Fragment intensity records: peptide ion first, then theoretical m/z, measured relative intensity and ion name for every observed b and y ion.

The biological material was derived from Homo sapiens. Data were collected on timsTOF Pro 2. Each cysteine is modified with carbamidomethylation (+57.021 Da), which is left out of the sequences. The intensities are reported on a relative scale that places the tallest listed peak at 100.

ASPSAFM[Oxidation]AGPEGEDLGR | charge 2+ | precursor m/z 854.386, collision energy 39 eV
561.267   100 b6
872.411   65 y8
414.198   59 b5
775.358   52 y7
779.339   50 b8
1147.505   47 y11
460.251   5 y4

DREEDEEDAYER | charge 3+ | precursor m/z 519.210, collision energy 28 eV
653.289   100 y5
645.247   57 b5
467.225   57 y3
538.262   37 y4
509.683   34 b8++
304.162   27 y2
234.116   23 y3++
530.221   22 b4
782.332   22 y6
774.290   19 b6
1018.360   17 b8
401.178   15 b3
903.333   15 b7
1089.397   2 b9

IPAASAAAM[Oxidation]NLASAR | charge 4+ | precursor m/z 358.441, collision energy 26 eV
517.309   100 y5
333.188   70 y3
282.181   63 b3
582.325   63 b7
316.180   61 y6++
914.440   61 b10
425.216   54 y8++

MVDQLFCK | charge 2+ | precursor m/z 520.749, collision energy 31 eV
810.381   100 y6
307.143   49 y2
567.296   48 y4
474.202   44 b4
587.286   41 b5
909.450   40 y7
346.143   36 b3
454.212   36 y3
695.354   35 y5

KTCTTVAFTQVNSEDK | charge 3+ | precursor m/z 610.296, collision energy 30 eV
691.326   100 y6
762.381   69 b7
920.432   63 y8
592.257   58 y5
410.196   55 y7++
619.307   48 y11++
592.276   38 b5
691.344   38 b6
1067.500   35 y9
534.254   33 y9++
569.782   28 b10++
819.384   28 y7
909.450   28 b8
676.337   27 b12++
262.140   26 y2
1138.556   24 b10
390.181   24 b3
391.182   23 y3
1010.498   22 b9
505.752   19 b9++
478.214   16 y4
491.228   15 b4
1138.537   6 y10

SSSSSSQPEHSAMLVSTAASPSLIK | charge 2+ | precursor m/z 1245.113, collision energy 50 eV
262.103   100 b3
644.398   86 y6
877.353   85 b9
715.435   77 y7
557.366   75 y5
651.258   70 b7
1073.620   70 y11

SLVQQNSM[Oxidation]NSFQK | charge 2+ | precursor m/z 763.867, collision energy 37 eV
422.240   100 y3
509.272   62 y4
623.315   58 y5
770.350   58 y6
857.382   55 y7
971.425   54 y8
1227.542   47 y10
428.250   46 b4
1099.484   37 y9

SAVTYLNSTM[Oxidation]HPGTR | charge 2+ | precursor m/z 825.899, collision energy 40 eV
567.300   100 y5
749.383   51 b7
359.193   49 b4
430.241   46 y4
333.188   45 y3
1016.458   38 y9
714.335   35 y6
1129.542   32 y10
815.383   30 y7
902.415   28 y8
1084.498   21 b10
1393.653   14 y12

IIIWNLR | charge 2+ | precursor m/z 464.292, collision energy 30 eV
701.409   100 y5
588.325   68 y4
402.246   54 y3
227.175   30 b2
814.493   25 y6

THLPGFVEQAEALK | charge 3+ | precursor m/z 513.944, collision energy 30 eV
327.174   100 b6++
352.198   93 b3
506.272   91 b5
531.314   84 y5
788.415   71 y7
752.409   68 b7
659.372   67 y6
460.277   66 y4
260.197   64 y2
653.341   59 b6
887.483   59 y8
881.452   51 b8
331.234   38 y3

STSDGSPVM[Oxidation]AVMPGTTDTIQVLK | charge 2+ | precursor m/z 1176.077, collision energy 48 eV
1075.599   100 y10
535.199   73 b6
1179.502   55 b12
1048.462   52 b11
1172.652   36 y11

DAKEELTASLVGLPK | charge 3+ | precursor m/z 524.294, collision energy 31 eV
513.340   100 y5
414.271   78 y4
573.251   56 b5
244.166   51 y2
713.456   50 y7
686.336   47 b6
784.493   45 y8
626.424   44 y6
473.230   38 b9++
444.209   31 b4
315.166   26 b3
885.540   22 y9
945.452   22 b9
357.231   21 y7++
664.359   17 b13++
858.420   16 b8
787.383   12 b7